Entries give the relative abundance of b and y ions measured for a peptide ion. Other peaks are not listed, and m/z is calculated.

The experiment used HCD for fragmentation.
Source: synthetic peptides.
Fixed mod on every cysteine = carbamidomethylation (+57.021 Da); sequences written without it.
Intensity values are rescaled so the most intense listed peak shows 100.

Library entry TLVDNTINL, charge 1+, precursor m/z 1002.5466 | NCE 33
<pre>
215.139(100) "b2"
246.145(16) "y2"
314.207(24) "b3"
359.229(4) "y3"
429.234(27) "b4"
543.277(19) "b5"
644.325(26) "b6"
757.409(3) "b7"
</pre>

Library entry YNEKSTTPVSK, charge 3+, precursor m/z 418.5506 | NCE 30
<pre>
147.113(15) "y1"
215.637(50) "y4++"
234.145(80) "y2"
266.160(3) "y5++"
268.129(2) "b4++"
278.114(16) "b2"
333.213(19) "y3"
407.156(7) "b3"
424.248(9) "y8++"
430.266(100) "y4"
488.769(4) "y9++"
531.314(12) "y5"
535.251(1) "b4"
545.791(22) "y10++"
622.283(3) "b5"
632.361(9) "y6"
719.393(29) "y7"
723.331(5) "b6"
824.378(3) "b7"
847.488(8) "y8"
</pre>

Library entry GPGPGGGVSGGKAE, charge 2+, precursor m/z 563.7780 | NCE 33
<pre>
148.060(11) "y1"
155.081(46) "b2"
212.103(35) "b3"
219.098(26) "y2"
309.156(8) "b4"
347.193(10) "y3"
366.177(17) "b5"
404.214(9) "y4"
423.199(11) "b6"
454.733(2) "b12++"
458.230(100) "y11++"
461.235(16) "y5"
480.220(6) "b7"
486.741(29) "y12++"
490.251(27) "b13++"
535.267(43) "y13++"
548.267(40) "y6"
579.289(12) "b8"
647.336(7) "y7"
666.321(5) "b9"
704.357(13) "y8"
723.342(4) "b10"
761.379(17) "y9"
780.363(10) "b11"
818.400(21) "y10"
908.458(9) "b12"
915.453(21) "y11"
972.474(43) "y12"
</pre>

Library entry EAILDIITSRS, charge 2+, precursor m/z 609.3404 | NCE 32
<pre>
201.087(45) "b2"
262.151(2) "y2"
314.171(24) "b3"
349.183(8) "y3"
450.231(32) "y4"
542.282(8) "b5"
563.315(50) "y5"
655.366(2) "b6"
676.399(42) "y6"
791.426(100) "y7"
904.510(79) "y8"
1017.594(13) "y9"
1088.631(2) "y10"
</pre>